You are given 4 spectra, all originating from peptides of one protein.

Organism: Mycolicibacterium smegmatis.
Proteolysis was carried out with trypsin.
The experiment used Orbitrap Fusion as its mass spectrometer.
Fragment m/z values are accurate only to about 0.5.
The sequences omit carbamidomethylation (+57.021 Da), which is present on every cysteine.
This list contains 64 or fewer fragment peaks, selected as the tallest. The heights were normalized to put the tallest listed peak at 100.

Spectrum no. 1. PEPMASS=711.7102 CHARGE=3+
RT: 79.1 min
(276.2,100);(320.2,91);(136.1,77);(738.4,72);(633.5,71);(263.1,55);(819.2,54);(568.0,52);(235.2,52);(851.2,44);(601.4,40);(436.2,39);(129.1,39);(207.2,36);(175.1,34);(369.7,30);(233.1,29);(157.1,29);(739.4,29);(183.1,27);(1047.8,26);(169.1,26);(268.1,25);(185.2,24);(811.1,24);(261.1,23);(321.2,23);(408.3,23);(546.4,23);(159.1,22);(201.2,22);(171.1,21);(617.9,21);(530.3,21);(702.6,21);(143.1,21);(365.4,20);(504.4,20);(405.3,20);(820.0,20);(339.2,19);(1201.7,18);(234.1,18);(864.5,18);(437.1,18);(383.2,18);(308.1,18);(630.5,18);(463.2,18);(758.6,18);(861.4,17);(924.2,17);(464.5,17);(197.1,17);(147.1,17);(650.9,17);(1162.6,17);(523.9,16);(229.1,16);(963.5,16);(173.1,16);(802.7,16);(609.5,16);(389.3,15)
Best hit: VYGLPPLGAPPM[+15.9949]SVPHLDTR (99%)
Peak assignments: {"Imm-Y": 136.1, "y(1)-H2O+": 157.1, "y(1)+": 175.1, "a(2)+": 235.2, "b(2)+": 263.1, "y(2)+": 276.2, "b(3)+": 320.2, "y(6)++": 369.7, "b(5)+": 530.3, "y(16)+++": 568.0, "y(11)++": 633.5, "y(6)+": 738.4, "y(6)+ isotope": 739.4, "y(15)++": 802.7, "y(16)++": 851.2}

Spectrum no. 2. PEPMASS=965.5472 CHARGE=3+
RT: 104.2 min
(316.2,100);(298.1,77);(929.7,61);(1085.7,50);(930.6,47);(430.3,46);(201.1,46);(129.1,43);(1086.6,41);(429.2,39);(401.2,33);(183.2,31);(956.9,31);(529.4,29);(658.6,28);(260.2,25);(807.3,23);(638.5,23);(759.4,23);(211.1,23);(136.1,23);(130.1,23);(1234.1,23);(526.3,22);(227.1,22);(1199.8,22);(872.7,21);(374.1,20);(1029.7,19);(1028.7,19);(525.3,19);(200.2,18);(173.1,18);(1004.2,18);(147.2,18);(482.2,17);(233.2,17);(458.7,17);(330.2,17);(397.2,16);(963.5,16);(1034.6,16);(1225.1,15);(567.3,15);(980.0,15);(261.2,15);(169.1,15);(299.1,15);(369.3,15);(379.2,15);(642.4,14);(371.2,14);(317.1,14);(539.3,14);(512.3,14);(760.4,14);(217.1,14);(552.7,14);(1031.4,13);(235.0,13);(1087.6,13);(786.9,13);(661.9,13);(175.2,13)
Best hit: VTDLPLSVKPNNLASM[+15.9949]LGVGLTEVGLLK (99%)
Peak assignments: {"y(1)-H2O+": 129.1, "y(1)+": 147.2, "a(2)+": 173.1, "b(2)-H2O+": 183.2, "b(2)+": 201.1, "y(2)+": 260.2, "b(3)-H2O+": 298.1, "b(3)+": 316.2, "a(4)+": 401.2, "b(4)+": 429.2, "y(4)+": 430.3, "y(5)-NH3+": 512.3, "b(5)+": 526.3, "y(5)+": 529.4, "y(7)+": 759.4, "y(7)+ isotope": 760.4, "y(8)+": 872.7, "y(9)+": 929.7, "y(10)+": 1028.7, "y(11)+": 1085.7, "y(11)+ isotope": 1086.6}

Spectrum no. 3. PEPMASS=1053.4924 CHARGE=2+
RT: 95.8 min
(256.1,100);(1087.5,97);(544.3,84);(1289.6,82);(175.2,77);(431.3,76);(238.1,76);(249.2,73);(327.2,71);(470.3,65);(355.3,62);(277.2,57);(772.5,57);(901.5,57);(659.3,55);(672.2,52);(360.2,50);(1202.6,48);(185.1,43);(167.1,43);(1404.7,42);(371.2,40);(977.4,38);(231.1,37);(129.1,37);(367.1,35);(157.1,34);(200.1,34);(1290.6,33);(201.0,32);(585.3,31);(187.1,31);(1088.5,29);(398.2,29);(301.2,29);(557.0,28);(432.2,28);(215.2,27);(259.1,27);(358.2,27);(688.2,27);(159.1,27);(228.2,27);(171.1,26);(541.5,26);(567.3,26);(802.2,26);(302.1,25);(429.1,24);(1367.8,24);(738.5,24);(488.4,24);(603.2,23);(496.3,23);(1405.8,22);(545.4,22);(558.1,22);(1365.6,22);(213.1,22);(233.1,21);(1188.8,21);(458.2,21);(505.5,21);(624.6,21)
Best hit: EFAPSAVDSDWELDIAGQR (99%)
Peak assignments: {"y(1)-H2O+": 157.1, "Imm-W": 159.1, "y(1)+": 175.2, "a(2)+": 249.2, "b(2)-H2O+": 259.1, "b(2)+": 277.2, "y(3)+": 360.2, "y(4)+": 431.3, "y(4)+ isotope": 432.2, "y(5)+ or y(9)++": 544.3, "b(6)-H2O+": 585.3, "b(6)+": 603.2, "y(6)+": 659.3, "y(7)+": 772.5, "y(8)+": 901.5, "y(9)+": 1087.5, "y(9)+ isotope": 1088.5, "y(10)+": 1202.6, "y(11)+": 1289.6, "y(11)+ isotope": 1290.6, "y(12)+": 1404.7, "y(12)+ isotope": 1405.8}

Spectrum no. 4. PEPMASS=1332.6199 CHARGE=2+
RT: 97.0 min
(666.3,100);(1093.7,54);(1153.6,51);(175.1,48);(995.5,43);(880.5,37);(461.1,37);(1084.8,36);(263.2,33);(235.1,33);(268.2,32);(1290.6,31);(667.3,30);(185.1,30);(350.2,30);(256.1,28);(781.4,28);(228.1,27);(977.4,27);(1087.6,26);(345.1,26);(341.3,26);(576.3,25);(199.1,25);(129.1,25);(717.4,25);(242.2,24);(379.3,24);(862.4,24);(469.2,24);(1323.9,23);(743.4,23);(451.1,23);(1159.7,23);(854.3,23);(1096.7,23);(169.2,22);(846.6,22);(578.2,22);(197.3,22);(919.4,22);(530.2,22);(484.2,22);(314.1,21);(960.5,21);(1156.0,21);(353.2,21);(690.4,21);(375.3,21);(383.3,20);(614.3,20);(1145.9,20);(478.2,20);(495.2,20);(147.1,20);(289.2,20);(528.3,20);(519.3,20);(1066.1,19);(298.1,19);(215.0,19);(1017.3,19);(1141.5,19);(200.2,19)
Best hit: DFSEPVALNWSQHGTDVDFGSLSR (99%)
Peak assignments: {"y(1)+": 175.1, "a(2)+": 235.1, "b(2)+": 263.2, "b(3)+": 350.2, "y(3)+": 375.3, "a(4)+": 451.1, "b(4)-H2O+": 461.1, "y(5)+": 519.3, "b(5)+": 576.3, "y(6)+": 666.3, "y(6)+ isotope": 667.3, "y(7)+": 781.4, "y(15)++": 846.6, "y(8)-H2O+": 862.4, "y(8)+": 880.5, "y(9)+": 995.5, "y(20)-H2O++": 1084.8, "y(20)++": 1093.7, "y(11)+": 1153.6, "y(12)+": 1290.6, "precursor-H2O++": 1323.9}

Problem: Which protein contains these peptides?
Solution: Probable malate:quinone oxidoreductase (mqo, A0QVL2).

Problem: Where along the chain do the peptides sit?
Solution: DFSEPVALNWSQHGTDVDFGSLSR (170-193), VYGLPPLGAPPMSVPHLDTR (291-310), VTDLPLSVKPNNLASMLGVGLTEVGLLK (336-363), EFAPSAVDSDWELDIAGQR (382-400).

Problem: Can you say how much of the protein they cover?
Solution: Sequence coverage: 91/510 residues, 18%.